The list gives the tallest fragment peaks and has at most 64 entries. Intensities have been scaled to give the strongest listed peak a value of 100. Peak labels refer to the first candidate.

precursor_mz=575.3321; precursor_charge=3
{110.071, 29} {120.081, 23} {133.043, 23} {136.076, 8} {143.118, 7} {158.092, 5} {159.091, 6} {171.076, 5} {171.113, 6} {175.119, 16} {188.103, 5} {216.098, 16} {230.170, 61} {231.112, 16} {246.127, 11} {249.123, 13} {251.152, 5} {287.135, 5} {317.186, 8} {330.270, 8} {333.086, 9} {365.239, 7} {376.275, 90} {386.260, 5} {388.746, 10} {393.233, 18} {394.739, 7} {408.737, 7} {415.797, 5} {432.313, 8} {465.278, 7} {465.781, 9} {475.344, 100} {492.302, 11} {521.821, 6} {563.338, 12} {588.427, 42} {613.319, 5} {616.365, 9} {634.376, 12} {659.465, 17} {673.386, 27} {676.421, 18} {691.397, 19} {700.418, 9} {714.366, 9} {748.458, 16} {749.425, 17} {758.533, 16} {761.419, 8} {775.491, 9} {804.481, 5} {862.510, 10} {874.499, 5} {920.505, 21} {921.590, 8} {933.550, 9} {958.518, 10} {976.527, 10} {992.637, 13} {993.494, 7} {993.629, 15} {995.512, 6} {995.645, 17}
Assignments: y1 = 376.275 | y2 = 475.344 | y3 = 588.427 | y4 = 748.458 | y6 = 920.505 | b3 = 634.376 | b4 = 691.397 | b5 = 804.481 | b7 = 976.527 | b3-H2O = 616.365 | b4-H2O = 673.386 | b7-H2O = 958.518 | a2 = 249.123 | internal-GL-CO = 143.118 | internal-GL = 171.113 | internal-GDC[Carbamidomethyl] = 333.086 | Imm-F = 120.081 | Imm-C(cam) = 133.043 | cleaved tag = 230.170
What it could be:
#1 EFK[TMT6plex]GLGDC[Carbamidomethyl]LVK[TMT6plex] (near certain, 99%)
Elemental formula: C72[13C]8H132N16[15N]2O21S | Calculated monoisotopic mass: 1722.9744 Da | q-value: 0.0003 | Protein: ADP/ATP translocase 2 (Slc25a5, P51881) | Position in protein: 153-163 | Protein's organism: Mus musculus

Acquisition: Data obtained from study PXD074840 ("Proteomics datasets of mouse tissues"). The sample was prepared from Mus musculus. Experimental condition: strain: C57BL/6N; sex: male and female mixed in TMT set. Enzyme used for proteolysis: trypsin. MS/MS on Orbitrap Exploris 240, fragmentation by HCD.